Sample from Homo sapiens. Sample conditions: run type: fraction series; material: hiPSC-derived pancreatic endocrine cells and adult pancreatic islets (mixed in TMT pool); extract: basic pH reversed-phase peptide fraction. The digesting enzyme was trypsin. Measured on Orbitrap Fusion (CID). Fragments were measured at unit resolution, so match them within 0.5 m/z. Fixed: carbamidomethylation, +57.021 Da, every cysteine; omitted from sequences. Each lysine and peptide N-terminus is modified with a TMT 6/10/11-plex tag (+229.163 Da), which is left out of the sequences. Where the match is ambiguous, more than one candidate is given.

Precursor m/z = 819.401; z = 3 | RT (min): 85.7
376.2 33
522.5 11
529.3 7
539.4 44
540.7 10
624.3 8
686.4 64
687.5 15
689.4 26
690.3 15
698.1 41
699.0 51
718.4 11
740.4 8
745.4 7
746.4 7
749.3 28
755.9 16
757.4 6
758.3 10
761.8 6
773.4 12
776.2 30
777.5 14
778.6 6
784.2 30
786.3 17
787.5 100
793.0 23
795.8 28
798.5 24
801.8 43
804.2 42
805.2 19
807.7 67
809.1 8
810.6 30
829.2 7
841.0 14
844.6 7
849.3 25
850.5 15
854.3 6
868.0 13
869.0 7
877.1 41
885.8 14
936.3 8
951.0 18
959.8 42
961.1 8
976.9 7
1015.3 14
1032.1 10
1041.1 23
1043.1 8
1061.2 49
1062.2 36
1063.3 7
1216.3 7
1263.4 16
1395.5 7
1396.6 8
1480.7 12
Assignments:
* 686.4 = y3
* 539.4 = y2
* 804.2 = b13 2+
* 959.8 = b15 2+
* 877.1 = b14-H2O 2+
* 698.1 = y9 2+
* 376.2 = y1
* 776.2 = b5
* 749.3 = y10 2+
* 689.4 = b4
* 849.3 = y4
* 1041.1 = b16 2+
* 690.3 = b4 isotope
* 687.5 = y3 isotope
* 885.8 = b14 2+
* 841.0 = y12 2+
* 758.3 = b5-H2O
* 1032.1 = b16-H2O 2+
* 936.3 = y5
* 529.3 = b3
* 1395.5 = y9
Peptide matches: {"GLECSPSTPTM(+15.99)NSYFYK": 0.99}
Modifications: oxidation on M11; Elemental formula: C103[13C]8H168N22[15N]2O34S2; Calculated monoisotopic mass: 2455.1805 Da; Explained intensity: 40%; Protein: Protein VAC14 homolog (VAC14, Q08AM6); Species: Homo sapiens; Order not fixed by the main ion series: G1-E3, P6-S7, P9-N12